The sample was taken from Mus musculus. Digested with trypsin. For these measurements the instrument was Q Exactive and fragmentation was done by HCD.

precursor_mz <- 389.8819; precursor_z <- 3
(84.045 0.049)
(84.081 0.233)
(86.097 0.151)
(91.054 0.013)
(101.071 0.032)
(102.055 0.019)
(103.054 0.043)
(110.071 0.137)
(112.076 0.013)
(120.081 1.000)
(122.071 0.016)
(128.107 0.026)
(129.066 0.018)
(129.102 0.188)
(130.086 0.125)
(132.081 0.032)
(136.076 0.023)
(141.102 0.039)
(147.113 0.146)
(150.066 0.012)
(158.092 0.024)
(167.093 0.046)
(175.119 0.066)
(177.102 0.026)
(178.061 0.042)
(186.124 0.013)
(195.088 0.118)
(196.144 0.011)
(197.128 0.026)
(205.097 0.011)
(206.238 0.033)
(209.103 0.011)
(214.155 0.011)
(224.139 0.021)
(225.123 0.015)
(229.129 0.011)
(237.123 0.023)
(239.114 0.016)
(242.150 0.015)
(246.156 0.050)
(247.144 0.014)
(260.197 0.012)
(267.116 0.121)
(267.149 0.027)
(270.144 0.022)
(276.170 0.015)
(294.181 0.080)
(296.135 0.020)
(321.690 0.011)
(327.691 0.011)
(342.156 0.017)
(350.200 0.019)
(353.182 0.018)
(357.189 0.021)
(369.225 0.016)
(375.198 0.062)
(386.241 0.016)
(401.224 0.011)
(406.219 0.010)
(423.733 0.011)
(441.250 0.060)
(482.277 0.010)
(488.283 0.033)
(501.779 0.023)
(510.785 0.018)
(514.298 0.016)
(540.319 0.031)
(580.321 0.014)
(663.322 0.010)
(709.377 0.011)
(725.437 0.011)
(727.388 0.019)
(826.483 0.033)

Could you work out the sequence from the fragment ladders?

Precursor m/z 389.8819, charge 3+, neutral mass 1166.624 Da.

We read the y series from the C-terminus, starting from water plus a proton (19.018):
y1 147.113: +128.095 = K
y2 294.181: +147.068 = F
y3 441.250: +147.069 = F
y4 540.319: +99.069 = V
y5 725.437: +185.118 = K(+57.02)
y6 826.483: +101.046 = T
From the last y ion to the whole peptide (MH+): 341.15 = a gap, left open

Beginning at a proton (1.007), read the b ions from the N-terminus:
b2 205.097: +204.090 = perhaps F + G (order unknown)
b3 342.156: +137.059 = H
b? 727.388: +385.232 = a gap, left open
Between the last b ion and the whole peptide (MH+ - H2O): 422.23 = a gap, left open

Putting the steps together: [gap 204.090]HTK(cam)VFFK. This is not a full sequence.

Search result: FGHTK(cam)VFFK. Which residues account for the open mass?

204.090: FG, 204.090 by calculation
Total: 1166.624 Da calculated, 1166.624 Da from the precursor.

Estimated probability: 0.90
Peaks accounted for:
- 84.081: K-NH3 immonium
- 110.071: H immonium
- 120.081: F immonium
- 129.102: y1-H2O
- 130.086: y1-NH3
- 147.113: y1
- 167.093: internal GH-CO
- 177.102: a2
- 195.088: internal GH
- 205.097: b2
- 239.114: internal HT
- 247.144: internal VF
- 276.170: y2-H2O
- 294.181: y2
- 296.135: internal GHT
- 342.156: b3
- 386.241: internal TK(cam)V
- 441.250: y3
- 482.277: y7²⁺
- 501.779: y8-H2O²⁺
- 510.785: y8²⁺
- 540.319: y4
- 709.377: b6-H2O
- 725.437: y5
- 727.388: b6
- 826.483: y6